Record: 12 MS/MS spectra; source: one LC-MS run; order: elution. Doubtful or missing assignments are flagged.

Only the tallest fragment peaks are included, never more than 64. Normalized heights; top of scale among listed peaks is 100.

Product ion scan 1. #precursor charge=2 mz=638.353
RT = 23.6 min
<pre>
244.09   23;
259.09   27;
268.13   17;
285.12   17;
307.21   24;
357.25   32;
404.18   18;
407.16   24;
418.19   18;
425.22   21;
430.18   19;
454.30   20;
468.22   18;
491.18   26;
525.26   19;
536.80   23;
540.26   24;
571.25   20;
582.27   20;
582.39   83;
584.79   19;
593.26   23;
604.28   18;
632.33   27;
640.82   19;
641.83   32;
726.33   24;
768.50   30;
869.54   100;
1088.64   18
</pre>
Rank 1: TSSMTSVPKPLK (confidence 0.80)
Measured neutral mass: 1274.691 Da
Annotated peaks:
357.25  y3
582.39  y5
768.50  y7
869.54  y8
407.16  b4

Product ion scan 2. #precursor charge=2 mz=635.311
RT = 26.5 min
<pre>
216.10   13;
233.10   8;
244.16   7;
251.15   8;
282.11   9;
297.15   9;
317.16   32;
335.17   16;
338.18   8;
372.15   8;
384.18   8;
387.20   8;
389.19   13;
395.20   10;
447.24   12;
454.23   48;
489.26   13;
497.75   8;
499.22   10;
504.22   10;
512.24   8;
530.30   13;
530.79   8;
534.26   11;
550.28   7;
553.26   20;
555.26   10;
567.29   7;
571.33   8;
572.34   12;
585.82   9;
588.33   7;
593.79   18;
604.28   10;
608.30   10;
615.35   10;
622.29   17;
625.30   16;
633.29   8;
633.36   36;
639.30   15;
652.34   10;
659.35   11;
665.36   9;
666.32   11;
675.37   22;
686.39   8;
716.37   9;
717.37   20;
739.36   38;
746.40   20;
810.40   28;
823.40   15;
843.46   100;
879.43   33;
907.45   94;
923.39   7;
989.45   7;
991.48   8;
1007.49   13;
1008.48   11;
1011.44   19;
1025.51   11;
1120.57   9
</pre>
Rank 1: AGSFPASVSTM[Oxidation]AK (confidence 0.99)
Modified residues: oxidation on M11
Calculated monoisotopic mass: 1268.6071 Da
Share of listed intensity explained: 42%
Measured neutral mass: 1268.607 Da
Annotated peaks:
553.26  y5
652.34  y6
739.36  y7
810.40  y8
907.45  y9
454.23  y9^2
216.10  b3
717.37  b8
489.26  y5-CH4SO
588.33  y6-CH4SO
675.37  y7-CH4SO
746.40  y8-CH4SO
843.46  y9-CH4SO

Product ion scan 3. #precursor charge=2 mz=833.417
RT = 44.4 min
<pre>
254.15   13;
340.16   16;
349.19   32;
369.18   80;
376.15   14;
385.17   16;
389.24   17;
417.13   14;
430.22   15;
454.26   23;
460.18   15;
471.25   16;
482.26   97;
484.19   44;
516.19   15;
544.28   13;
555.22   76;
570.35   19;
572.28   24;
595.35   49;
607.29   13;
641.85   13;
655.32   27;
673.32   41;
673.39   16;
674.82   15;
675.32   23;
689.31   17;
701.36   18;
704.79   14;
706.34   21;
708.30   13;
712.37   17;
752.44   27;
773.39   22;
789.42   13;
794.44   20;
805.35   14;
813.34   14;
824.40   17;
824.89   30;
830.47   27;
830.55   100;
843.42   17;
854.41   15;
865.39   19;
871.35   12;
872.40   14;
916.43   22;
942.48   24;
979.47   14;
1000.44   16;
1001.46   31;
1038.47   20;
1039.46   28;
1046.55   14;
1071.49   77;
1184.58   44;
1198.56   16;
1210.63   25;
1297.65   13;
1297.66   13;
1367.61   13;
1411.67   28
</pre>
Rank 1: [Delta:H(2)C(2)]-VQDLLAQC[Carbamidomethyl]GEHLEK (confidence 0.90)
Modified residues: an acetaldehyde adduct on the N-terminus and carbamidomethylation on C8
Calculated monoisotopic mass: 1664.8192 Da
Share of listed intensity explained: 31%
Measured neutral mass: 1664.819 Da
Annotated peaks:
389.24  y3
712.37  y6
872.40  y7
1000.44  y8
1071.49  y9
1184.58  y10
1297.66  y11
254.15  b2
369.18  b3
482.26  b4
595.35  b5
794.44  b7
824.40  precursor-H2O^2
824.89  precursor-NH3^2

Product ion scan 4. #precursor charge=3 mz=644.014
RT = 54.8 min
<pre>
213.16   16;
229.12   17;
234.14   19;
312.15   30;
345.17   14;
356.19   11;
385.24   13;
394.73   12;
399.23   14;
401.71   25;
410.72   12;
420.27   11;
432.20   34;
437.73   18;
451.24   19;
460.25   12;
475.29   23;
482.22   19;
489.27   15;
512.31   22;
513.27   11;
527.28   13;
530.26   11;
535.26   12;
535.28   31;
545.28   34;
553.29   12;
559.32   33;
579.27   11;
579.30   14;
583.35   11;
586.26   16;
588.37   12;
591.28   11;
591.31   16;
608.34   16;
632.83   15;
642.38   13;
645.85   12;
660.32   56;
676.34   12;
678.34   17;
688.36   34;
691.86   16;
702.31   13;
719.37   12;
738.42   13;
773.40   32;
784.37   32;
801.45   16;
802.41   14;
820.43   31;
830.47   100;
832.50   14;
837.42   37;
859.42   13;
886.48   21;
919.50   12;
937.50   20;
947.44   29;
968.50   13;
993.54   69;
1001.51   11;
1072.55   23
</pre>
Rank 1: QLPVDPSTVYGQGILQSK (confidence 0.90)
Modified residues: none
Calculated monoisotopic mass: 1929.0207 Da
Share of listed intensity explained: 31%
Measured neutral mass: 1929.020 Da
Annotated peaks:
234.14  y2
475.29  y4
588.37  y5
830.47  y8
993.54  y9
553.29  b5
937.50  b9
345.17  y3-NH3
420.27  b4-H2O
535.28  b5-H2O
719.37  b7-H2O
820.43  b8-H2O
919.50  b9-H2O
312.15  int PVD
356.19  int GQGI

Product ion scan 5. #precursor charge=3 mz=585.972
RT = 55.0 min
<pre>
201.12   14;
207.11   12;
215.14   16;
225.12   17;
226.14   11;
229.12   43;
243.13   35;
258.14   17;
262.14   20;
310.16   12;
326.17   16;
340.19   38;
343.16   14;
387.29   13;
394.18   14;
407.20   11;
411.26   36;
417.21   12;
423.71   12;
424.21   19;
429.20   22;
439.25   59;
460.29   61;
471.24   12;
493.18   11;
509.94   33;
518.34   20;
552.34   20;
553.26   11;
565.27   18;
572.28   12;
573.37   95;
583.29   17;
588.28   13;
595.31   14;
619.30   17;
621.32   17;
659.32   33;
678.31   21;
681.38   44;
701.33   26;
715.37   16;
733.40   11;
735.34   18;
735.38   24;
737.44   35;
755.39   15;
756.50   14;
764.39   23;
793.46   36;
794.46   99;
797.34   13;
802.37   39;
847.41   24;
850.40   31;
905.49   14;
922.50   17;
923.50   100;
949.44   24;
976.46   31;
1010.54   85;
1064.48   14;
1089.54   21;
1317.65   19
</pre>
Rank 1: DIPIEVLELDNKN[Deamidated]DK (confidence 0.65) / DIPIEVLELDN[Deamidated]KNDK (confidence 0.35)
Same sequence; the site is what is uncertain.
Measured neutral mass: 1754.894 Da
Annotated peaks, assuming the first:
262.14  y2
619.30  y5
310.16  y5^2
847.41  y7
424.21  y7^2
976.46  y8
1089.54  y9
1317.65  y11
659.32  y11^2
764.39  y13^2
509.94  y13^3
229.12  b2
326.17  b3
439.25  b4
755.39  y13-H2O^2
201.12  a2
340.19  int PIE
343.16  int LDN
471.24  int EVLE
552.34  int PIEVL
681.38  int PIEVLE

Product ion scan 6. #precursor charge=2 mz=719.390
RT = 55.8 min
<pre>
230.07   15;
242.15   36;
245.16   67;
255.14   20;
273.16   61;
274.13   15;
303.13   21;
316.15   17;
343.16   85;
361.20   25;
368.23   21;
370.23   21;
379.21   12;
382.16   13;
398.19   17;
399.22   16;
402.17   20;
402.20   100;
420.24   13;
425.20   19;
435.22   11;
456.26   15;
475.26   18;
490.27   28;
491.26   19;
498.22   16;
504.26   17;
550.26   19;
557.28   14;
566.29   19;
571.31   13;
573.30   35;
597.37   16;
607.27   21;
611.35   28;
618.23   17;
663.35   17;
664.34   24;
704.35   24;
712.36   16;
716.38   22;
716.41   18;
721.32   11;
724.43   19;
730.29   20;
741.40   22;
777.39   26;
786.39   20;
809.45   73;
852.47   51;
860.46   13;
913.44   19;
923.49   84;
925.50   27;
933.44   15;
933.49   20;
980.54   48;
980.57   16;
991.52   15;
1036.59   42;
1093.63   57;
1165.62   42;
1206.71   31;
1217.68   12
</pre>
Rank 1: NDILQQLHLWR selected as M+2 (confidence 0.90)
Modified residues: none
Calculated monoisotopic mass: 1434.7732 Da
Share of listed intensity explained: 21%
Measured neutral mass: 1436.765 Da (M+2 peak)
Annotated peaks:
361.20  y2
724.43  y5
852.47  y6
980.54  y7
1093.63  y8
1206.71  y9
230.07  b2
343.16  b3
712.36  b6
566.29  b5-H2O

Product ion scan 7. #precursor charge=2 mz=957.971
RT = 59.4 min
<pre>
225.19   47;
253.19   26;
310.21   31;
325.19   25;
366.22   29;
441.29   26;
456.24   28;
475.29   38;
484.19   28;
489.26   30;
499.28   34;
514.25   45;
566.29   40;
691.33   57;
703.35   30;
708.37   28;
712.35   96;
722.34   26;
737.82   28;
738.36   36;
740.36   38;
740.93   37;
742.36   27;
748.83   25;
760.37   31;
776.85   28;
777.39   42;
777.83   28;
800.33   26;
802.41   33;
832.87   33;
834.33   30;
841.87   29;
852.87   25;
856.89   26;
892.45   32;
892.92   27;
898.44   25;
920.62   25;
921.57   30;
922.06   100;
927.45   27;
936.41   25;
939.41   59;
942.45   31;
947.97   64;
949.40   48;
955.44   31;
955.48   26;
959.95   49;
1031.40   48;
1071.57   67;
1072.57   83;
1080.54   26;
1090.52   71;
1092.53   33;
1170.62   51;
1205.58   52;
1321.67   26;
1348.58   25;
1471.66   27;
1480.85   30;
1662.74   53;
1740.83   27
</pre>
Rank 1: [Delta:H(2)C(2)]-LIGTEGDIGSWGHEYVR (confidence 0.85)
Modified residues: an acetaldehyde adduct on the N-terminus
Calculated monoisotopic mass: 1913.9272 Da
Share of listed intensity explained: 20%
Measured neutral mass: 1913.927 Da
Annotated peaks:
566.29  y4
703.35  y5
760.37  y6
1090.52  y9
1662.74  y15
253.19  b2
310.21  b3
712.35  b7
1740.83  b16
742.36  y6-H2O
225.19  a2

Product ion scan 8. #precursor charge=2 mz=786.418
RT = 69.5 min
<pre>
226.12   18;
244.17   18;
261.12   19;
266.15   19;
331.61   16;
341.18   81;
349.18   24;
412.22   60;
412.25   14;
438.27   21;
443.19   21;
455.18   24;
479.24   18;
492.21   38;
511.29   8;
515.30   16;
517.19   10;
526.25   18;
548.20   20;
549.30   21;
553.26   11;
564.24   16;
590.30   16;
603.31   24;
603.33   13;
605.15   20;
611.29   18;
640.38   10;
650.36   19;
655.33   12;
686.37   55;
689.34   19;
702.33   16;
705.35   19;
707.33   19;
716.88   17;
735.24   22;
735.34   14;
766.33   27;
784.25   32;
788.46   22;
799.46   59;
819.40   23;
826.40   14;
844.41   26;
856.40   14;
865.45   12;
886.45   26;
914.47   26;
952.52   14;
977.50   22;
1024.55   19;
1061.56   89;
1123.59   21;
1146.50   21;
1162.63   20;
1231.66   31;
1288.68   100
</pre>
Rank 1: [Acetyl]-IQGAVFDLPEEIAK (confidence 0.90)
Modified residues: acetylation on the N-terminus
Calculated monoisotopic mass: 1570.8243 Da
Share of listed intensity explained: 37%
Measured neutral mass: 1570.821 Da
Annotated peaks:
686.37  y6
799.46  y7
914.47  y8
1061.56  y9
1231.66  y11
1288.68  y12
341.18  b3
412.22  b4
511.29  b5
266.15  b2-H2O

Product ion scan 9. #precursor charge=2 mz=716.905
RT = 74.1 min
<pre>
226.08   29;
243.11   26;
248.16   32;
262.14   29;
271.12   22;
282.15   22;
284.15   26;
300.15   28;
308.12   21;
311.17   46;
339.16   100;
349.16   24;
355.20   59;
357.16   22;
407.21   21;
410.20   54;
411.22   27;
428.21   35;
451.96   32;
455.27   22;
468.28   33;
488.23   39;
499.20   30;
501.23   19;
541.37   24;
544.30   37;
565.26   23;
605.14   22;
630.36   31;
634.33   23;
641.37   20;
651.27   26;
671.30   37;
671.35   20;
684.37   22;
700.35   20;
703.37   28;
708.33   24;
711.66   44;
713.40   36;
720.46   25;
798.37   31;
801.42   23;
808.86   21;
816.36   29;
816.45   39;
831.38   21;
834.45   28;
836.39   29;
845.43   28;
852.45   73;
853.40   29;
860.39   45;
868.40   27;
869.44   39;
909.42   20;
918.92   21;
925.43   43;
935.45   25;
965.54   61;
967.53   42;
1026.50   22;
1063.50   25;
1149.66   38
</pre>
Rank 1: [Acetyl]-LQAILLADSFATK (confidence 0.90)
Modified residues: acetylation on the N-terminus
Calculated monoisotopic mass: 1431.7973 Da
Share of listed intensity explained: 18%
Measured neutral mass: 1431.795 Da
Annotated peaks:
248.16  y2
852.45  y8
965.54  y9
1149.66  y11
355.20  b3
468.28  b4
834.45  y8-H2O
630.36  y12-H2O^2

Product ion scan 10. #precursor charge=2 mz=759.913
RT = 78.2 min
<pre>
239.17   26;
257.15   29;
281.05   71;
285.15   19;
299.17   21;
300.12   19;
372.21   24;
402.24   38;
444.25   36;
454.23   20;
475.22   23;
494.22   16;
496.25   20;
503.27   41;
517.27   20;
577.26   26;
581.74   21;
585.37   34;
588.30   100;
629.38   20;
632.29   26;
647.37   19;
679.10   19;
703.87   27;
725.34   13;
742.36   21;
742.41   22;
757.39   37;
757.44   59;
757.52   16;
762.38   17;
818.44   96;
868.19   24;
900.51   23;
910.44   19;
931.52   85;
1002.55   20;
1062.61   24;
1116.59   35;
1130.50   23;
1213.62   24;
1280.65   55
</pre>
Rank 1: [Delta:H(2)C(2)]-IVYDAIGTLADSVR (confidence 0.40)
Measured neutral mass: 1517.811 Da
Annotated peaks:
818.44  y8
931.52  y9
1002.55  y10
1280.65  y12
239.17  b2
402.24  b3
517.27  b4
588.30  b5
372.21  y7-H2O^2

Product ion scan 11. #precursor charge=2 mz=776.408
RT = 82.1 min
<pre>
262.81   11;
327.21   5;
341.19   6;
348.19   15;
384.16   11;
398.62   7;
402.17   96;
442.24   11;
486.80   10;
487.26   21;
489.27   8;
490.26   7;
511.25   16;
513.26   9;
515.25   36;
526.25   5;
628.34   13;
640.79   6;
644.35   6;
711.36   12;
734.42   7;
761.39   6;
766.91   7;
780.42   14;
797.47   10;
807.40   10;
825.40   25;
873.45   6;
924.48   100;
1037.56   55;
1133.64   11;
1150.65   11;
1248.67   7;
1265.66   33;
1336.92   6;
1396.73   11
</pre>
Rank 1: [Acetyl]-LMDLIVNSLYSNK (confidence 0.90)
Modified residues: acetylation on the N-terminus
Calculated monoisotopic mass: 1550.8014 Da
Share of listed intensity explained: 72%
Measured neutral mass: 1550.801 Da
Annotated peaks:
348.19  y3
511.25  y4
711.36  y6
825.40  y7
924.48  y8
1037.56  y9
1150.65  y10
1265.66  y11
402.17  b3
515.25  b4
628.34  b5
807.40  y7-H2O
384.16  b3-H2O
487.26  a4

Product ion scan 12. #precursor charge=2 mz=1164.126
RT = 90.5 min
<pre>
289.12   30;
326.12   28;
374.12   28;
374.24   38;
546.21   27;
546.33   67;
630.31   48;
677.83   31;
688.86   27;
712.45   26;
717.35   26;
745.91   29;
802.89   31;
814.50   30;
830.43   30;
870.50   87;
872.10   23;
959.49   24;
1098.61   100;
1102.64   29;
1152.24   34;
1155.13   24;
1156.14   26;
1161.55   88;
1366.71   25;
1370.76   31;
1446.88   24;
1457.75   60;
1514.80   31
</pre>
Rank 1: [Delta:H(2)C(2)]-DFLLDLQSGTLDLGPAVTALNK (confidence 0.35)
Measured neutral mass: 2326.237 Da
Annotated peaks:
374.24  y3
546.33  y5
870.50  y9
1098.61  y11
289.12  b2
630.31  b5
1457.75  b13
1155.13  precursor-H2O^2

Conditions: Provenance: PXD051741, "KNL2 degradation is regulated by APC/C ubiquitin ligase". Organism of origin: Arabidopsis thaliana. The study asks how the kinetochore protein KNL2 is degraded in Arabidopsis and tests the role of the APC/C ubiquitin ligase. Tagged KNL2 was affinity-purified from Arabidopsis suspension cells, and the co-purified proteins were identified by gel-based LC-MS/MS to find interaction partners, including ubiquitin-pathway proteins. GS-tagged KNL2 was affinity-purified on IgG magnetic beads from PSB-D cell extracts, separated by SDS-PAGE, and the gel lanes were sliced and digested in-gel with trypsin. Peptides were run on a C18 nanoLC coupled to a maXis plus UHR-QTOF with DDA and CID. Recorded for this sample: extract: IgG bead affinity purification, in-gel tryptic digest. Proteins were digested with trypsin. Acquired on maXis.